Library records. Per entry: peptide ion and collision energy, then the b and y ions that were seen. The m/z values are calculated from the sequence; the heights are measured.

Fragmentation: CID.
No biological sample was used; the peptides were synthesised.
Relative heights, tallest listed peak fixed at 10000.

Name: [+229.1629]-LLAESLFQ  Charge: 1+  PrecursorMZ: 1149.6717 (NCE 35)
343.254 ... 400 = b(1)
456.338 ... 1200 = b(2)
527.375 ... 1400 = b(3)
656.418 ... 3501 = b(4)
743.450 ... 4500 = b(5)
807.425 ... 200 = y(7)
856.534 ... 7100 = b(6)
1003.603 ... 10000 = b(7)

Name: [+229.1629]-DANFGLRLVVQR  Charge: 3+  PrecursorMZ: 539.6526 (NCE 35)
175.119 ... 1500 = y(1)
251.161 ... 100 = y(4)^2+
303.178 ... 500 = y(2)
307.703 ... 100 = y(5)^2+
345.197 ... 1899 = b(1)
385.753 ... 400 = y(6)^2+
402.246 ... 2100 = y(3)
416.234 ... 400 = b(2)
442.295 ... 300 = y(7)^2+
470.806 ... 600 = y(8)^2+
501.314 ... 2800 = y(4)
502.280 ... 5000 = b(7)^2+
530.277 ... 2800 = b(3)
544.340 ... 400 = y(9)^2+
558.822 ... 1801 = b(8)^2+
601.362 ... 500 = y(10)^2+
608.356 ... 7402 = b(9)^2+
614.398 ... 4600 = y(5)
636.880 ... 8701 = y(11)^2+
657.890 ... 10000 = b(10)^2+
677.346 ... 1400 = b(4)
721.919 ... 7900 = b(11)^2+
734.367 ... 3101 = b(5)
847.451 ... 900 = b(6)
1314.773 ... 200 = b(10)

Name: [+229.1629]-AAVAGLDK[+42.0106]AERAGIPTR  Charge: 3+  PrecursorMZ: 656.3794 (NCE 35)
301.207 ... 900 = b(1)
372.244 ... 800 = b(2)
373.219 ... 900 = y(3)
385.735 ... 1500 = y(7)^2+
471.313 ... 800 = b(3)
485.775 ... 200 = y(9)^2+
486.303 ... 200 = y(4)
499.298 ... 200 = b(8)^2+
542.350 ... 700 = b(4)
543.325 ... 800 = y(5)
570.828 ... 10000 = y(10)^2+
599.371 ... 700 = b(5)
614.362 ... 800 = y(6)
628.341 ... 500 = y(11)^2+
677.388 ... 500 = b(11)^2+
684.883 ... 100 = y(12)^2+
712.456 ... 700 = b(6)
713.394 ... 1100 = y(13)^2+
741.417 ... 2300 = b(13)^2+
748.913 ... 800 = y(14)^2+
770.463 ... 100 = y(7)
798.447 ... 4800 = y(15)^2+
827.482 ... 3000 = b(7)
833.965 ... 1899 = y(16)^2+
846.486 ... 300 = b(15)^2+
897.010 ... 2000 = b(16)^2+
899.506 ... 400 = y(8)
997.588 ... 200 = b(8)
1068.625 ... 200 = b(9)
1140.648 ... 100 = y(10)
1197.668 ... 500 = b(10)

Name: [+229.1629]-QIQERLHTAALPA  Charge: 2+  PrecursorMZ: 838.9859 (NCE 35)
358.229 ... 724 = b(1)
471.313 ... 435 = b(2)
567.833 ... 870 = b(7)^2+
599.371 ... 435 = b(3)
618.357 ... 724 = b(8)^2+
653.875 ... 6377 = b(9)^2+
689.394 ... 10000 = b(10)^2+
728.414 ... 1014 = b(4)
745.936 ... 9131 = b(11)^2+
794.462 ... 580 = b(12)^2+
884.515 ... 435 = b(5)
949.558 ... 870 = y(9)
997.599 ... 580 = b(6)
1078.600 ... 290 = y(10)
1134.658 ... 1014 = b(7)
1206.659 ... 435 = y(11)
1306.743 ... 290 = b(9)
1319.743 ... 724 = y(12)
1377.780 ... 724 = b(10)
1490.864 ... 1884 = b(11)

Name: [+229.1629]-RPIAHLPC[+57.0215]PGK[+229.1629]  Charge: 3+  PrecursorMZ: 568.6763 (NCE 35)
265.679 ... 300 = y(3)^2+
334.226 ... 100 = b(4)^2+
345.694 ... 800 = y(4)^2+
376.276 ... 800 = y(1)
386.271 ... 400 = b(1)
394.220 ... 3899 = y(5)^2+
402.756 ... 4099 = b(5)^2+
433.297 ... 600 = y(2)
450.762 ... 1200 = y(6)^2+
459.298 ... 5298 = b(6)^2+
483.324 ... 100 = b(2)
507.824 ... 500 = b(7)^2+
519.292 ... 200 = y(7)^2+
530.350 ... 10000 = y(3)
554.810 ... 300 = y(8)^2+
587.839 ... 1801 = b(8)^2+
596.408 ... 100 = b(3)
636.366 ... 100 = b(9)^2+
659.879 ... 300 = y(10)^2+
664.877 ... 100 = b(10)^2+
667.445 ... 300 = b(4)
690.381 ... 700 = y(4)
787.433 ... 4299 = y(5)
804.504 ... 1400 = b(5)
900.517 ... 400 = y(6)
917.588 ... 4299 = b(6)

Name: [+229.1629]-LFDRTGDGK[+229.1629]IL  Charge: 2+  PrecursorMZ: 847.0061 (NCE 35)
343.254 ... 400 = b(1)
490.323 ... 200 = b(2)
517.777 ... 200 = b(7)^2+
544.835 ... 2400 = y(8)^2+
546.288 ... 400 = b(8)^2+
602.444 ... 300 = y(3)
605.350 ... 2500 = b(3)
659.465 ... 10000 = y(4)
675.883 ... 200 = y(10)^2+
724.917 ... 2100 = b(9)^2+
761.451 ... 400 = b(4)
774.492 ... 200 = y(5)
781.459 ... 2700 = b(10)^2+
831.514 ... 300 = y(6)
862.498 ... 100 = b(5)
919.520 ... 100 = b(6)
932.561 ... 600 = y(7)
1034.547 ... 9800 = b(7)
1088.662 ... 1500 = y(8)
1091.568 ... 100 = b(8)
1203.689 ... 200 = y(9)
1350.758 ... 200 = y(10)

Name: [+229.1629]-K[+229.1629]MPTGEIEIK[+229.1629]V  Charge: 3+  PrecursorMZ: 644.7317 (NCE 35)
294.218 ... 2239 = b(1)^2+
359.738 ... 1493 = b(2)^2+
408.264 ... 895 = b(3)^2+
415.781 ... 1791 = y(5)^2+
458.788 ... 2090 = b(4)^2+
475.344 ... 3135 = y(2)
480.302 ... 448 = y(6)^2+
487.299 ... 1791 = b(5)^2+
508.813 ... 597 = y(7)^2+
551.820 ... 8804 = b(6)^2+
559.337 ... 4924 = y(8)^2+
587.428 ... 5522 = b(1)
588.428 ... 10000 = y(3)
607.863 ... 4775 = y(9)^2+
672.883 ... 4775 = b(8)^2+
673.384 ... 4626 = y(10)^2+
717.471 ... 3433 = y(4)
718.469 ... 1940 = b(2)
729.426 ... 2090 = b(9)^2+
815.521 ... 746 = b(3)
830.555 ... 3135 = y(5)
908.055 ... 448 = b(10)^2+
916.569 ... 746 = b(4)
959.597 ... 298 = y(6)
973.591 ... 298 = b(5)
1016.619 ... 895 = y(7)
1102.633 ... 597 = b(6)
1117.667 ... 298 = y(8)
1214.719 ... 1045 = y(9)
1215.717 ... 895 = b(7)
1344.760 ... 298 = b(8)
1345.760 ... 746 = y(10)
1457.844 ... 298 = b(9)

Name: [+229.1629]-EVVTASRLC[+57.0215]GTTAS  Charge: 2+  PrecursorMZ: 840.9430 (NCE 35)
359.213 ... 2930 = b(1)
458.281 ... 2727 = b(2)
486.787 ... 1212 = b(7)^2+
543.329 ... 404 = b(8)^2+
557.350 ... 2627 = b(3)
562.772 ... 101 = y(11)^2+
596.234 ... 303 = y(6)
612.306 ... 303 = y(12)^2+
623.345 ... 1212 = b(9)^2+
651.856 ... 909 = b(10)^2+
658.397 ... 1718 = b(4)
661.840 ... 606 = y(13)^2+
702.379 ... 1515 = b(11)^2+
709.319 ... 707 = y(7)
729.434 ... 1111 = b(5)
752.903 ... 3333 = b(12)^2+
788.422 ... 10000 = b(13)^2+
816.466 ... 1212 = b(6)
865.420 ... 707 = y(8)
952.452 ... 1414 = y(9)
972.568 ... 808 = b(7)
1023.489 ... 1616 = y(10)
1085.652 ... 505 = b(8)
1124.536 ... 4343 = y(11)
1223.605 ... 3333 = y(12)
1245.682 ... 303 = b(9)
1322.673 ... 3333 = y(13)
1403.751 ... 505 = b(11)
1504.799 ... 202 = b(12)